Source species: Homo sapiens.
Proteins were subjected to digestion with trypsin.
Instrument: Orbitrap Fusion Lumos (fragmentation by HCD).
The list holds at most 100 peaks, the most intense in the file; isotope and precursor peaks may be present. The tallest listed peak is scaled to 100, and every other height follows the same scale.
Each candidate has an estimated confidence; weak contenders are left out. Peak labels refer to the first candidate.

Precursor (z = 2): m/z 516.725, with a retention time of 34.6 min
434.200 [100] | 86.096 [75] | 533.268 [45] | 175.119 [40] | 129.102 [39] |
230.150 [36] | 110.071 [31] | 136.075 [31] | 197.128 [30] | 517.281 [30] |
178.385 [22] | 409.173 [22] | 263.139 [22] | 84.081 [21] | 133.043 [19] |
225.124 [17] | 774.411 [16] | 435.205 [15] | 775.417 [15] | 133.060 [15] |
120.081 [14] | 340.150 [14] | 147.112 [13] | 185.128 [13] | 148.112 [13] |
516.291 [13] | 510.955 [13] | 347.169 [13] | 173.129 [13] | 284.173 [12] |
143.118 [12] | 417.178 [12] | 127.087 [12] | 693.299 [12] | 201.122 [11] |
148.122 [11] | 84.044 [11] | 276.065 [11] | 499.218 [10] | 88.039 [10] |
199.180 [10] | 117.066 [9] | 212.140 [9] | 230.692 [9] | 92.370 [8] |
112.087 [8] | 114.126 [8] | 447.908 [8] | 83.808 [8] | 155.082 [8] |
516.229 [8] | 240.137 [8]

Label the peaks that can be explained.
175.119	y1 +R
347.169	y3 +GD
434.200	y4 +S
533.268	y5 +V
693.299	y6 +C(+57.02)
225.124	b2 +(-17.03)-QL
340.150	b3 +D
417.178	y4-NH3
84.044	a1
197.128	a2
276.065	DC(+57.02) internal
86.096	imm(L/I)
88.039	imm(D)
112.087	imm(R-NH3)
133.043	imm(C(cam))
435.205	y4 iso1

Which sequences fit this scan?
(-17.03)-QLDC(+57.02)VSGDR
How sure: firm

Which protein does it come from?
Keratin, type II cuticular Hb2 (KRT82, Q9NSB4), residues 179 to 187.